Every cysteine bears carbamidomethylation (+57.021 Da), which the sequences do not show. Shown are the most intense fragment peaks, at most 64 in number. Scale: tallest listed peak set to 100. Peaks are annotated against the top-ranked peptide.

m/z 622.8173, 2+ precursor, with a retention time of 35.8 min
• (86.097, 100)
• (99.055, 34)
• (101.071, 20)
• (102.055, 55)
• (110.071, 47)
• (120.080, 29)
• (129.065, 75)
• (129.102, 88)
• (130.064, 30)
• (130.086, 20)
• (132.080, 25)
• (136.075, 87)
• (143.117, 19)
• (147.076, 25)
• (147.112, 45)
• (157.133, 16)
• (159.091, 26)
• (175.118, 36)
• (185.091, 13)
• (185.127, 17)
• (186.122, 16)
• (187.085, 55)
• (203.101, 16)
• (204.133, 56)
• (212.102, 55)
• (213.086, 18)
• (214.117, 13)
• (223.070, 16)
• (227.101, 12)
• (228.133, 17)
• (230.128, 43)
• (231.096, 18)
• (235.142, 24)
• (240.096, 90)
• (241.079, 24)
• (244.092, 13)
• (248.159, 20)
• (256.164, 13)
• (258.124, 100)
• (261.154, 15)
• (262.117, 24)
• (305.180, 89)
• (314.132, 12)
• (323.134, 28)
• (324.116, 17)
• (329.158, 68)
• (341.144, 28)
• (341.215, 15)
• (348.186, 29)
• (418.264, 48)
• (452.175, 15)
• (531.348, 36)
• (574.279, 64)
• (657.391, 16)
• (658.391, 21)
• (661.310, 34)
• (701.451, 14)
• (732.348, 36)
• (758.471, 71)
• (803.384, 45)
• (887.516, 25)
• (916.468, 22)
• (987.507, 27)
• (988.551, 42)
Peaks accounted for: y1 at 147.112 | y2 at 261.154 | y3 at 348.186 | y5 at 574.279 | y6 at 661.310 | y7 at 732.348 | y8 at 803.384 | y9 at 916.468 | y10 at 987.507 | b2 at 258.124 | b3 at 329.158 | y1-H2O at 129.102 | y1-NH3 at 130.086 | a2 at 230.128 | internal ALA at 256.164 | internal SPE at 314.132 | imm. L/I at 86.097 | imm. E at 102.055 | imm. W at 159.091
Sequence: AWALAASPESNK [high]
Calculated mass: 1243.6197 Da
Intensity explained: 37%
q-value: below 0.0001
Protein match: Coatomer subunit beta' (COPbeta2, B7FZS9)
Position in protein: 274-285
Species: Phaeodactylum tricornutum
Measured neutral mass: 1243.620 Da
Likely also present: EQTEGGILLTGK/2 at m/z 623.34, with y2 at 204.133 | y3 at 305.180 | y4 at 418.264 | y5 at 531.348 | y7 at 701.451 | y8 at 758.471 | y9 at 887.516

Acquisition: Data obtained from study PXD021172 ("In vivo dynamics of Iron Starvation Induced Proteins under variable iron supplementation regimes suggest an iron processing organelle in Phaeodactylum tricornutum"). Sample source (organism): Phaeodactylum tricornutum. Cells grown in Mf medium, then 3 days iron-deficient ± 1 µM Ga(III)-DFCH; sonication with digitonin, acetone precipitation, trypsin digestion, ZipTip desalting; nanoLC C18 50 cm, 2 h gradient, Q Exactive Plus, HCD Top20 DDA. Sample conditions: material: cells. The proteins underwent trypsin digestion. The instrument in this experiment was Q Exactive Plus.